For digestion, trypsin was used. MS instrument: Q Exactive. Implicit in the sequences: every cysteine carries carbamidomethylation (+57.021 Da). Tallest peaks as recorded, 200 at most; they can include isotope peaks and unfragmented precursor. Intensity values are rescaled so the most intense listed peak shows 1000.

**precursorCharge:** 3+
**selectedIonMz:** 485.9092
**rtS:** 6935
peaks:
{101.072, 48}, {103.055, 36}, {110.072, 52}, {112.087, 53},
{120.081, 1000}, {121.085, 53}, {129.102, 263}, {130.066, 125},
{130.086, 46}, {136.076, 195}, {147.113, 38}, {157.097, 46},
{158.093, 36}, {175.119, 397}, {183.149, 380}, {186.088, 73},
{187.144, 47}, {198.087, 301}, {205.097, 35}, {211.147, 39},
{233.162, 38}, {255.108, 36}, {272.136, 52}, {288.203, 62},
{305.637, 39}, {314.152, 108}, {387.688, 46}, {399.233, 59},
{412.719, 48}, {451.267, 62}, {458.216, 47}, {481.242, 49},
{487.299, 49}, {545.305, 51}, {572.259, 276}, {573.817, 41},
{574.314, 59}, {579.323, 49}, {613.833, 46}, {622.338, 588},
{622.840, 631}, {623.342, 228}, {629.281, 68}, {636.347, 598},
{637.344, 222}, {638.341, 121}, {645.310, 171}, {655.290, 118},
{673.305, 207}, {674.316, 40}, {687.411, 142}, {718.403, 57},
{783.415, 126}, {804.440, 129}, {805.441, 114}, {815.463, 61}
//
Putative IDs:
- RDWNTFGQYLR, confident
Modifications: none | Molecular formula: C66H94N20O18 | Neutral mass: 1454.706 Da
Ions assigned:
y1 +R 175.119
y2 +L 288.203
y3 +Y 451.267
y4 +Q 579.323
y5 +G 636.347
y6 +F 783.415
b2 +RD 272.136
b3 +W 458.216
b4 +N 572.259
b5 +T 673.305
y1-NH3 158.093
b2-NH3 255.108
b5-H2O 655.290
a5 645.310
internal GQ 186.088
internal FG 205.097
imm(Q) 101.072
imm(R-NH3) 112.087
imm(F) 120.081
imm(Y) 136.076
imm(F) isotope 121.085